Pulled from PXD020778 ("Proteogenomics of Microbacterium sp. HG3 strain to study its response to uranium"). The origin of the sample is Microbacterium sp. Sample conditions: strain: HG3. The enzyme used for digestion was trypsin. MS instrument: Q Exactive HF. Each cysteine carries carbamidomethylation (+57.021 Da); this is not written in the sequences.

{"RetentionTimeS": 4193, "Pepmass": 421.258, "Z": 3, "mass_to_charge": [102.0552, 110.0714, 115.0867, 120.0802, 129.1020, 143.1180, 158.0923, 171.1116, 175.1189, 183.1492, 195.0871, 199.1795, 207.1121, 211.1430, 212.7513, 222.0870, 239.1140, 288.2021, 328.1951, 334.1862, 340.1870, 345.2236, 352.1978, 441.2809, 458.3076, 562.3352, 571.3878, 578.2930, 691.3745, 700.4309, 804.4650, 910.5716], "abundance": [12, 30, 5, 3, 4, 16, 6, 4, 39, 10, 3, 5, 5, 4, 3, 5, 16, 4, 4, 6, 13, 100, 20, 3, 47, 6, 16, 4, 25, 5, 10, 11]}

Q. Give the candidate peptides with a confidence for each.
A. LTHPLELLGIR (99%)

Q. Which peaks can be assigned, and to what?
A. y_1 = 175.12; y_2 = 288.20; y_3 = 345.22; y_4 = 458.31; y_5 = 571.39; y_6 = 700.43; y_8 = 910.57; b_3 = 352.20; b_5 = 562.34; b_6 = 691.37; b_7 = 804.47; y_1-NH3 = 158.09; y_3-NH3 = 328.20; y_4-NH3 = 441.28; b_3-H2O = 334.19; internal LG-CO = 143.12; internal LG = 171.11; internal PL-CO = 183.15; internal PL = 211.14; internal TH = 239.11; internal PLE = 340.19; immonium E = 102.06; immonium H = 110.07

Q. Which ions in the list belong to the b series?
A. b3, b5, b6 and b7.